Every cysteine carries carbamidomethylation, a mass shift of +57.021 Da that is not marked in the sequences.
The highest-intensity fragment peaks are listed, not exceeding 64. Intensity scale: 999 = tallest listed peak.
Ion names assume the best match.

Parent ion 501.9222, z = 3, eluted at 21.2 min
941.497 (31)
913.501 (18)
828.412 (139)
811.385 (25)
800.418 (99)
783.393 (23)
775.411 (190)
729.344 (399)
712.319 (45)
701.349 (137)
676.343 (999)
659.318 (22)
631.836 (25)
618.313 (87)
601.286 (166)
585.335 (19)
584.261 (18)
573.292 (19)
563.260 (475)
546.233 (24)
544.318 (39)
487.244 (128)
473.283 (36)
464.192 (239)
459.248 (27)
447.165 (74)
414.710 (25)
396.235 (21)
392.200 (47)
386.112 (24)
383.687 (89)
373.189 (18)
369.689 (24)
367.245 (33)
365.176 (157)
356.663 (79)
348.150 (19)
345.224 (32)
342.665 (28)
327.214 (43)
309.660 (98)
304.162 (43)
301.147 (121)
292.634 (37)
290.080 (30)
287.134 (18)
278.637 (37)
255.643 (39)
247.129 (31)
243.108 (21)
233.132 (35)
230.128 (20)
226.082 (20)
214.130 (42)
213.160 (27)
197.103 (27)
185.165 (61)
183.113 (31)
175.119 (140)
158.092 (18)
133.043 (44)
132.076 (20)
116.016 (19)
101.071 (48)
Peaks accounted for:
175.119: y1
304.162: y2
464.192: y3
563.260: y4
676.343: y5
775.411: y6
214.130: b2
327.214: b3
487.244: b4
601.286: b5
301.147: b5++
729.344: b6
365.176: b6++
828.412: b7
414.710: b7++
941.497: b8
158.092: y1-NH3
287.134: y2-NH3
447.165: y3-NH3
546.233: y4-NH3
659.318: y5-NH3
197.103: b2-NH3
584.261: b5-NH3
292.634: b5-NH3++
712.319: b6-NH3
356.663: b6-NH3++
811.385: b7-NH3
459.248: a4
573.292: a5
701.349: a6
800.418: a7
913.501: a8
185.165: internal VL-CO
213.160: internal VL
243.108: internal NQ
290.080: internal CE
373.189: internal LVC
101.071: immonium Q
133.043: immonium C(cam)
Proposed peptide: GRICNQVLVCER
Estimated confidence: confident
Chemical formula: C60H106N22O19S2 | Calculated mass: 1502.7446 Da | Precursor mass error: +0.1 ppm | Matched intensity: 83% | Bonds covered: 10 of 11 | Protein match: Succinate--CoA ligase [ADP-forming] subunit beta, mitochondrial (SUCLA2, Q9P2R7) | Precursor neutral mass: 1502.745 Da
Likely also present: RPIPCKLEPGGGAEAQAVR (4+), giving y3 345.224, b3 367.245, y4 473.283, y5 544.318

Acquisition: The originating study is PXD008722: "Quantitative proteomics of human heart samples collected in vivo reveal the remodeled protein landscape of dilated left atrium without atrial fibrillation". The sample derives from Homo sapiens. Recorded for this sample: material: right atrium biopsy; clinical group: mitral valve regurgitation; fraction: 8. Proteins were proteolysed with trypsin. Recorded with HCD fragmentation (instrument: Q Exactive).